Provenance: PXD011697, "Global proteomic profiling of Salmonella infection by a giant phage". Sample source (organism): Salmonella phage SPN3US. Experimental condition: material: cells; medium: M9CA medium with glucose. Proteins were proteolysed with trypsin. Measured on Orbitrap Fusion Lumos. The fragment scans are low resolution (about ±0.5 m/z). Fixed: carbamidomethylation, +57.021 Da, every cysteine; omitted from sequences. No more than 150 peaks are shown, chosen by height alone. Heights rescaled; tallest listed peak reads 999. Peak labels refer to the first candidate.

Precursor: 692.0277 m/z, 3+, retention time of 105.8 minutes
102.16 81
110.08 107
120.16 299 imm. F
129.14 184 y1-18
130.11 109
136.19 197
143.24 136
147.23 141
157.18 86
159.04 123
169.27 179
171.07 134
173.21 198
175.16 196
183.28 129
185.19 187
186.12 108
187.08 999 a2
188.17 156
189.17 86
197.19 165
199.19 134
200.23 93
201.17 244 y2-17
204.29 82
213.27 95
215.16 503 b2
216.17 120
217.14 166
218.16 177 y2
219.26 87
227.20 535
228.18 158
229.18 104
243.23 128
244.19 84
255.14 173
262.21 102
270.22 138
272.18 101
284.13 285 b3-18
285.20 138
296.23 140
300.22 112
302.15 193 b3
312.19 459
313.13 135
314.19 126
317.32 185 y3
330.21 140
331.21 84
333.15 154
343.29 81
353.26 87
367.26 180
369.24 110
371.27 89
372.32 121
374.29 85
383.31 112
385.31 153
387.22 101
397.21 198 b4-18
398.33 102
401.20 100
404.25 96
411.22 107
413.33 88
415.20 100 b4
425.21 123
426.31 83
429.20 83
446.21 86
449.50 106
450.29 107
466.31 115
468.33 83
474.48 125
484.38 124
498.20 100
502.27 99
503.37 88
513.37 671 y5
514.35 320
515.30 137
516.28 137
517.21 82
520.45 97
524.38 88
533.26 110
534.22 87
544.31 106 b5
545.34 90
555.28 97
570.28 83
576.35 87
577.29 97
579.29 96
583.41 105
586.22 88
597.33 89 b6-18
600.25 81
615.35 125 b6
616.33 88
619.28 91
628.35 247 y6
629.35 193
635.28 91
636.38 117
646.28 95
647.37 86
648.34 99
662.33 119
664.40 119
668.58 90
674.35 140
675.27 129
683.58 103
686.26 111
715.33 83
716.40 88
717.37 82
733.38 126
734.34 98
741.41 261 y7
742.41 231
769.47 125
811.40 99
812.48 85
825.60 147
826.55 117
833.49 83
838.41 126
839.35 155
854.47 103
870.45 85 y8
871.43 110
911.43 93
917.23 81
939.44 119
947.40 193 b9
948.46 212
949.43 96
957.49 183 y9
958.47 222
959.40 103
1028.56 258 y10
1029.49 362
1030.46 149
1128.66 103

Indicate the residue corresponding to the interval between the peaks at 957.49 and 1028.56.
It works out to 71.07, which fits alanine (A) (residue mass 71.04).

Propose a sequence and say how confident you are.
DVSLEAFNAVASELDPVVAK (99%)

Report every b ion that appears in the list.
b2, b3, b4, b5, b6 and b9.